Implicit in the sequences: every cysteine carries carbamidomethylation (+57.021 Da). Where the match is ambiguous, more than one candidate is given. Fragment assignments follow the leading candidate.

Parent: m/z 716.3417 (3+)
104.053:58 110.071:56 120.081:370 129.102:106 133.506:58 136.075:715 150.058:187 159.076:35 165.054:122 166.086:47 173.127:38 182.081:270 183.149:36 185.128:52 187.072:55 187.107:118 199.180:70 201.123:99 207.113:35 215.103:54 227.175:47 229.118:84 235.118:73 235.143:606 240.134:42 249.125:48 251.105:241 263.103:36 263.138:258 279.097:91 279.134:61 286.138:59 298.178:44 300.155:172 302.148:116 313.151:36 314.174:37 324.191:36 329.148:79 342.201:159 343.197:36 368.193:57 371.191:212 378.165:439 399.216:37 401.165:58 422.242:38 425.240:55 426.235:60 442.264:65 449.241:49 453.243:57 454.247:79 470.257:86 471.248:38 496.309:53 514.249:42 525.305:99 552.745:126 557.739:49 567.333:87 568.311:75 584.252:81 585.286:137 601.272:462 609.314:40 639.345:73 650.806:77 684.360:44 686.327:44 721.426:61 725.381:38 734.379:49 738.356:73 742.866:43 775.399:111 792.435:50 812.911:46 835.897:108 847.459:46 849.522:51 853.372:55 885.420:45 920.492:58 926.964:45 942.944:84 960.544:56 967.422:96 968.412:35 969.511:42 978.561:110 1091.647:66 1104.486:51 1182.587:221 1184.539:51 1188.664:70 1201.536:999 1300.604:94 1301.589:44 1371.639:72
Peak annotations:
| m/z | ion |
|---|---|
| 110.071 | Imm-H |
| 120.081 | Imm-F |
| 136.075 | Imm-Y |
| 159.076 | internal-GE-28 |
| 166.086 | y(1) |
| 185.128 | internal-LA |
| 187.072 | internal-GE |
| 187.107 | internal-DV-28 |
| 215.103 | internal-DV |
| 235.118 | internal-PH |
| 235.143 | a(2) |
| 263.138 | b(2) |
| 279.097 | internal-YD |
| 286.138 | internal-VGE |
| 300.155 | internal-GEL |
| 371.191 | internal-GELA |
| 378.165 | b(3) |
| 401.165 | internal-DVGE |
| 552.745 | y(8)^2+ |
| 601.272 | y(9)^2+ |
| 609.314 | y(4) |
| 650.806 | y(10)^2+ |
| 686.327 | y(11)^2+ |
| 738.356 | y(5) |
| 742.866 | y(12)^2+ |
| 835.897 | y(14)^2+ |
| 942.944 | y(16)^2+ |
| 967.422 | y(7) |
| 1104.486 | y(8) |
| 1201.536 | y(9) |
| 1300.604 | y(10) |
| 1371.639 | y(11) |
Possible peptides:
* VYDVGELAVPHNDEWTRF (almost certain)
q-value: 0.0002; Species: Homo sapiens; Measured neutral mass: 2146.003 Da; Residues the ladder does not order: V1-Y2, G5-E6, N12-D13, W15-R17

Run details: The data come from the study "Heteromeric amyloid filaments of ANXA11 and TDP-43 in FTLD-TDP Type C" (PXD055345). The sample originates from Homo sapiens. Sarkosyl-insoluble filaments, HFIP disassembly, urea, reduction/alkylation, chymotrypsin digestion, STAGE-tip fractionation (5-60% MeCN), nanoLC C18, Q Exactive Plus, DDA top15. The sample: material: prefrontal cortex, sarkosyl-insoluble filament extract; clinical group: FTLD-TDP type C; extract: sarkosyl-insoluble, chymotrypsin digest; fraction: 4. Enzymatic digestion was performed using chymotrypsin. The measurements used Q Exactive Plus as the mass spectrometer and HCD for fragmentation.